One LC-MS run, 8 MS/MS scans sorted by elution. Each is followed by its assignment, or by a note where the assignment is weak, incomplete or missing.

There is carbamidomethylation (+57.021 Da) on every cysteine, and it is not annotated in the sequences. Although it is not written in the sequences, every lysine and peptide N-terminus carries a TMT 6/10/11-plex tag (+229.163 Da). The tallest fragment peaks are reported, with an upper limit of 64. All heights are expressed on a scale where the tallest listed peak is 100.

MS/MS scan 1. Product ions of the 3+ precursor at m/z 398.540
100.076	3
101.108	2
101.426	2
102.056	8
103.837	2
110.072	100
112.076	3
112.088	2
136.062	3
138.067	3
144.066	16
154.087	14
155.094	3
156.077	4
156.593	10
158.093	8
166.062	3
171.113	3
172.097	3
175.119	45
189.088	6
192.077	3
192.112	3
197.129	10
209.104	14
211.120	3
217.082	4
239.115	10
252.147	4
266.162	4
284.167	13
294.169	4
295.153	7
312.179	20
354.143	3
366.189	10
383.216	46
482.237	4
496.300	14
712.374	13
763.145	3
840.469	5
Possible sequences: none found

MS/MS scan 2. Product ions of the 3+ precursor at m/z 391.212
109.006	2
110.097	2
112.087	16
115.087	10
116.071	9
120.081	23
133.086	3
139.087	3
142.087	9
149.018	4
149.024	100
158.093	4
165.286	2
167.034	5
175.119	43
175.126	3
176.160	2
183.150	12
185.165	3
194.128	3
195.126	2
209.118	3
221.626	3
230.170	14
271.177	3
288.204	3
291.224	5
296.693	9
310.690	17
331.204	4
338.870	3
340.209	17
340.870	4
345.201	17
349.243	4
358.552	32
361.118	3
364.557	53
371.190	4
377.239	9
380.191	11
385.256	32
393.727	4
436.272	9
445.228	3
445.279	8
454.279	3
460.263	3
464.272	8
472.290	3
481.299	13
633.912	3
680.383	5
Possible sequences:
#1 FSRS(ph)PIR (highly likely)
Peak labels: 112.087 = Imm-R-17; 120.081 = Imm-F; 158.093 = y1-17; 175.119 = y1; 230.170 = cleaved tag; 271.177 = y2-17; 288.204 = y2; 310.690 = b3^2; 345.201 = b4-98^2; 349.243 = a1; 358.552 = precursor-98^3; 377.239 = b1; 385.256 = y3; 393.727 = b5-98^2; 436.272 = a2; 454.279 = y4-98; 464.272 = b2

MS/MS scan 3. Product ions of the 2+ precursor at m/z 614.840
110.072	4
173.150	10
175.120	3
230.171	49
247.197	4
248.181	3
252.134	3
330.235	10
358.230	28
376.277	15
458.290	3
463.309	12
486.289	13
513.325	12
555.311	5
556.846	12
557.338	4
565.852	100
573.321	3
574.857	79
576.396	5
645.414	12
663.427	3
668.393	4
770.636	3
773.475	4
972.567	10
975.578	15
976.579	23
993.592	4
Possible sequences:
#1 AGS(ph)QLSK (about even)
#2 AGQS(ph)LSK (less likely)
The order of two neighbouring residues is in doubt.
Peak labels, assuming the first: 230.171 = cleaved tag; 330.235 = a2; 358.230 = b2; 376.277 = y1; 463.309 = y2; 555.311 = b4-98; 565.852 = precursor-98^2; 576.396 = y3; 668.393 = b5-98; 773.475 = y5-98

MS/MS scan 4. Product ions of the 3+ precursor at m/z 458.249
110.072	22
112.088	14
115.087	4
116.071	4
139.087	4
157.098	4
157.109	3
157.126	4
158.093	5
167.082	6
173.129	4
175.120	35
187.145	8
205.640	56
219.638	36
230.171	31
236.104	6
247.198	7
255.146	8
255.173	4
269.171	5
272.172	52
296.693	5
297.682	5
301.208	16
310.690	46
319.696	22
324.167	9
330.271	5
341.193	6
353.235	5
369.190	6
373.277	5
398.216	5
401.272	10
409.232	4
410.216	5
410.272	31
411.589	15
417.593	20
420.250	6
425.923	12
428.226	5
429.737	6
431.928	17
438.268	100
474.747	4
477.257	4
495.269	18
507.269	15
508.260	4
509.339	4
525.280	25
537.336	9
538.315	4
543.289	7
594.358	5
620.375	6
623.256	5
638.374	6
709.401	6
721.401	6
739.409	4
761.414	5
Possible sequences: no peptide assigned

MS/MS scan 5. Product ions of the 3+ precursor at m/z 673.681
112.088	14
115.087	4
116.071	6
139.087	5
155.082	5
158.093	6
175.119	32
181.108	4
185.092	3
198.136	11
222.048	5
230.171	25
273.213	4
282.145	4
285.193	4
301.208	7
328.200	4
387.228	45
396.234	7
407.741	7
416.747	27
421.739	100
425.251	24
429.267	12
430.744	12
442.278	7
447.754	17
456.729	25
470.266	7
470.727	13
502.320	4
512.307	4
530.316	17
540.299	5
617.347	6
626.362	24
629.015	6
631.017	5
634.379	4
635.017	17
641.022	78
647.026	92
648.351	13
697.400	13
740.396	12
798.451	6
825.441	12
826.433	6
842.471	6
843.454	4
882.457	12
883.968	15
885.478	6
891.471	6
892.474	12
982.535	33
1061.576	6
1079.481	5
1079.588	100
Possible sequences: none found

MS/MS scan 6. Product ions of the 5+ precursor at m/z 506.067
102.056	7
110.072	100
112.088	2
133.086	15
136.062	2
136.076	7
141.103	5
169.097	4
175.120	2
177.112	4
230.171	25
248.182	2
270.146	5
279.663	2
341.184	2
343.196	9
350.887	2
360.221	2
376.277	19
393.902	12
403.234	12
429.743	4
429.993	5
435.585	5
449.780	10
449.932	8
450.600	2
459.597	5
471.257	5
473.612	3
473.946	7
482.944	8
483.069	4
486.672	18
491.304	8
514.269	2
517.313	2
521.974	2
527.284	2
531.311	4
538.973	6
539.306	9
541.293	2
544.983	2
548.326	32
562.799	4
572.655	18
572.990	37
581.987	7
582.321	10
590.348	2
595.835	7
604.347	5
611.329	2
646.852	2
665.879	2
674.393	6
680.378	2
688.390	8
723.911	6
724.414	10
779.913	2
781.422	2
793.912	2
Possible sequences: none found

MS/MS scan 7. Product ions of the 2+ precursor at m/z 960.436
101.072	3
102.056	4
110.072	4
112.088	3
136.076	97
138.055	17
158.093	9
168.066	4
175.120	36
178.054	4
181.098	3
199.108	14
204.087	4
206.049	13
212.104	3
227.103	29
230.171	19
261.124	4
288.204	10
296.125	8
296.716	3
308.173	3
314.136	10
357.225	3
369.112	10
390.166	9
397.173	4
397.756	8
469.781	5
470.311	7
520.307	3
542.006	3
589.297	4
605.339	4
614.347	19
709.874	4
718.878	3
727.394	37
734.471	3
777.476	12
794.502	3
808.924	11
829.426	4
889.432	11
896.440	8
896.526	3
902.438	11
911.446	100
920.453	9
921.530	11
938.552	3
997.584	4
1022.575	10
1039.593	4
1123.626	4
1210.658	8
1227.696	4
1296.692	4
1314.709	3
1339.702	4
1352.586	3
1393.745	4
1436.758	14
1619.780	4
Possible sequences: no reliable match

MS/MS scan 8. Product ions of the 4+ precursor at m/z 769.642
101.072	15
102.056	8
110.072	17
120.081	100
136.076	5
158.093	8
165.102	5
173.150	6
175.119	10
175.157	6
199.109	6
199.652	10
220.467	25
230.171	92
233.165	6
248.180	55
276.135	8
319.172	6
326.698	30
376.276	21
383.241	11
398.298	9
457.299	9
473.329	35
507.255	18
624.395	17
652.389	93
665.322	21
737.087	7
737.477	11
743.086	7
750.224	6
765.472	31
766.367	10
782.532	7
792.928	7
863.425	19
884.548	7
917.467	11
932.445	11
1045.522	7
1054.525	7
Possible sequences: not identified

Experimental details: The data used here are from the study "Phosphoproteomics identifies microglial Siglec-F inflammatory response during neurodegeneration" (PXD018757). Taxon: Mus musculus. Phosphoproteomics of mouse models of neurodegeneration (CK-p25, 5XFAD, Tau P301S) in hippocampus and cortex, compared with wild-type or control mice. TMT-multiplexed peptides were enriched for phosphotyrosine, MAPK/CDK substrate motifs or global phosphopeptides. Conditions of this sample: method: TMT labelled, phosphopeptide enrichment, LC-MS/MS. The proteins were cleaved with trypsin. The fragments were produced by HCD.